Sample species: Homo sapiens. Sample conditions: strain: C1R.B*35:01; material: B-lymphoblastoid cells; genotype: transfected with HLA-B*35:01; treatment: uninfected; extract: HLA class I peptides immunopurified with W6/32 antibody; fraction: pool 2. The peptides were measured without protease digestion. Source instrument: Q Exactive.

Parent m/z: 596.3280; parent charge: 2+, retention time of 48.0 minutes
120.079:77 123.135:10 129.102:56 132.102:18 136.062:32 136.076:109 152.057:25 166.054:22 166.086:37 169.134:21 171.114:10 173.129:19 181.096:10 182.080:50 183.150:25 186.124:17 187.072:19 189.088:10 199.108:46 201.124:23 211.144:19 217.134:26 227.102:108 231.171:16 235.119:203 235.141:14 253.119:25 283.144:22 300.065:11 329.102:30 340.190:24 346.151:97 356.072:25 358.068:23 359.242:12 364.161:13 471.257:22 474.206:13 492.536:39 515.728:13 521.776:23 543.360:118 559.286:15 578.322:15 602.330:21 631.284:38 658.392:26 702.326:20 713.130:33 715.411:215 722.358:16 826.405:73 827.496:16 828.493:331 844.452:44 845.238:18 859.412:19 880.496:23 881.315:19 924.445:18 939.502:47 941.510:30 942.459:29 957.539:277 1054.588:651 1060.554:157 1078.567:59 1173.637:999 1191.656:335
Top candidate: HPEIGDAIARL 99%
Error: +0.6 ppm | Explained intensity: 54% | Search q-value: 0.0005 | Source protein: Farnesyl pyrophosphate synthase (FDPS, P14324) | Measured neutral mass: 1190.641 Da
Interpreted peaks:
y1: 132.102
int IG: 171.114
int DA: 187.072
int PE-CO: 199.108
int PE: 227.102
b2: 235.119
int PEI: 340.190
b3-H2O: 346.151
y3: 359.242
b3: 364.161
b10-H2O++: 521.776
y5: 543.360
b6-H2O: 631.284
y6: 658.392
b7-H2O: 702.326
y7: 715.411
y8: 828.493
y9: 957.539
y10: 1054.588
b10: 1060.554
p: 1191.656